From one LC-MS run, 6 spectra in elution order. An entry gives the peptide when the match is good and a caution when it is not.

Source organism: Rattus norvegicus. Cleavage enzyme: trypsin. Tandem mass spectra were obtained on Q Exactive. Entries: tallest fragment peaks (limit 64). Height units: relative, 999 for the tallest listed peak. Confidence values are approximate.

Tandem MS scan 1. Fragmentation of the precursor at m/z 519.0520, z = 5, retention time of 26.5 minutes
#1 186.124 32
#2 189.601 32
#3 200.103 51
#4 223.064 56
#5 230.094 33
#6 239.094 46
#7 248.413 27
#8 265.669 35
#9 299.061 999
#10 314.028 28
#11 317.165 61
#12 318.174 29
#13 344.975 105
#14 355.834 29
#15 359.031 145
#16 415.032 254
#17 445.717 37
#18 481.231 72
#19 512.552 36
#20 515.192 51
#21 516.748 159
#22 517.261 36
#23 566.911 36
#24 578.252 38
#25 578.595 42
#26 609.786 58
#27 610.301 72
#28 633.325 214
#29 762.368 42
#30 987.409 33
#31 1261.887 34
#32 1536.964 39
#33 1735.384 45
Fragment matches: y5 (633.325), y5^2 (317.165), y6 (762.368), y7^2 (445.717), y8^2 (481.231), y9^2 (516.748), y10^2 (609.786), y14^3 (578.252), b2 (186.124), AAG internal (200.103), PC[+57.0215]QE internal (515.192)
Possible identities:
1. GKTAVTAAGTPC[+57.0215]QEWAAQEPHSHR selected as M+1, fairly confident, 90%
Organism: Rattus norvegicus
Order not fixed by the main ion series: G1-K2, T3-T10, P11-E14, P20-R24

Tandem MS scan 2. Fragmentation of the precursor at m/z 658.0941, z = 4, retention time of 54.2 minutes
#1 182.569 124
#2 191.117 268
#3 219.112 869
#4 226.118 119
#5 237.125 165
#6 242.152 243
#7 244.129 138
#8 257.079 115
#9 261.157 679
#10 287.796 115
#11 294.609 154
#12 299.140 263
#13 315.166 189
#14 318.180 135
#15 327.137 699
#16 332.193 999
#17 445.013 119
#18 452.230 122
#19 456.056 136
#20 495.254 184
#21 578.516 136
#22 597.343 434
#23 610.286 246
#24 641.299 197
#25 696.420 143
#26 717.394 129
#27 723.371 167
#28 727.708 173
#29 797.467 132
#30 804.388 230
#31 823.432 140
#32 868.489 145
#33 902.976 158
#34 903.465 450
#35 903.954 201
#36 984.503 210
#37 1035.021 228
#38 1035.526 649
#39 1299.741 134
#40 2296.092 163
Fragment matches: y5 (610.286), y6 (723.371), y16^2 (902.976), y17^2 (984.503), y18^2 (1035.021), b2 (219.112), b3 (318.180), b7 (823.432), a2 (191.117), y18^2 M+1 (1035.526)
Possible identities:
1. FAVLQTYGDTTHTLVEKINYTGR selected as M+2, fairly confident, 90%
Organism: Rattus norvegicus
Order not fixed by the main ion series: F1-A2, L4-Q5, G8-K17, N19-R23

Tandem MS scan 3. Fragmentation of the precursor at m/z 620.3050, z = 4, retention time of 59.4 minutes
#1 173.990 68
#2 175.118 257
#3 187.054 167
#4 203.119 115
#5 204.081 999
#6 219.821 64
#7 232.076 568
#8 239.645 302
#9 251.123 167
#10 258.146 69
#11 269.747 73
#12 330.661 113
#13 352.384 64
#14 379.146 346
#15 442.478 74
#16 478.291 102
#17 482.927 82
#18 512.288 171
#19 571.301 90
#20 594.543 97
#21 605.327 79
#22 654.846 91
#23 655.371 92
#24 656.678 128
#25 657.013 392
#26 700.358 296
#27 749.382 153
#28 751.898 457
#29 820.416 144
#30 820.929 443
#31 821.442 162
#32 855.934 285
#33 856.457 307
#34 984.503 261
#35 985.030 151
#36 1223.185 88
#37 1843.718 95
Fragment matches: y1 (175.118), y3 (478.291), y3^2 (239.645), y8^2 (512.288), y10^2 (605.327), y11^2 (654.846), y13^2 (751.898), y14^2 (820.416), y15^2 (855.934), y18^2 (984.503), y18^3 (656.678), y19^3 (700.358), y20^3 (749.382), b2 (232.076), b3 (379.146), a2 (204.081), GSL internal (258.146), y18^3 M+1 (657.013)
Possible identities:
1. C[+57.0215]AFMGSLAHGHVADFLVADFRR selected as M+1, confident, 99%
Organism: Rattus norvegicus
Order not fixed by the main ion series: C1-A2, G5-L7, G10-H11, A13-D14, F15-D19, F20-R21

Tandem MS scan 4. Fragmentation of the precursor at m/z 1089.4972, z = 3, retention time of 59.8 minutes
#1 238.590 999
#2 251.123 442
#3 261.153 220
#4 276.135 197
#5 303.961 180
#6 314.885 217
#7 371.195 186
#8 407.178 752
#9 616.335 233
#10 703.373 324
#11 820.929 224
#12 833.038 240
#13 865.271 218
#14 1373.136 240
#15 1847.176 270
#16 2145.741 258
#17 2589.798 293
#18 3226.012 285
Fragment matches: y2 (261.153), y5 (616.335), y6 (703.373), b3 (407.178), a2 (251.123)
Possible identities:
1. MFQMFESSHKDLLFSDDTEC[+57.0215]LSNLQNK selected as M+2, tentative, 60%

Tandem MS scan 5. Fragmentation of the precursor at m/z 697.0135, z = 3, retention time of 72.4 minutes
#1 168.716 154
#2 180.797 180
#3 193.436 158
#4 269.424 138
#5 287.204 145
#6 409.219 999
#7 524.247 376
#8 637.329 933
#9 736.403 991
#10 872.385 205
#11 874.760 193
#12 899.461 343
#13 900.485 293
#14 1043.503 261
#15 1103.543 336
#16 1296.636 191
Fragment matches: y3 (409.219), y4 (524.247), y5 (637.329), y6 (736.403), y7 (899.461), y9 (1103.543), b8 (872.385)
Possible identities:
1. GSSIHQDFLGFYVLDSFR selected as M+1, fairly confident, 90%
Organism: Rattus norvegicus
Order not fixed by the main ion series: G1-F8, G10-F11, S16-R18

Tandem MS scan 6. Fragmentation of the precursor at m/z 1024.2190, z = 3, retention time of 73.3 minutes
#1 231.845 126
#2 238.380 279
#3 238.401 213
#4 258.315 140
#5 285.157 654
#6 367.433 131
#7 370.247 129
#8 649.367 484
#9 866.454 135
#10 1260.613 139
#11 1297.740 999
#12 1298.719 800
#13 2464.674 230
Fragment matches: y12 (1297.740), y12^2 (649.367), b3 (285.157)
Possible identities:
1. LGNINTYADDLQNKLVPFAVQLSGHLTK selected as M+1, tentative, 55%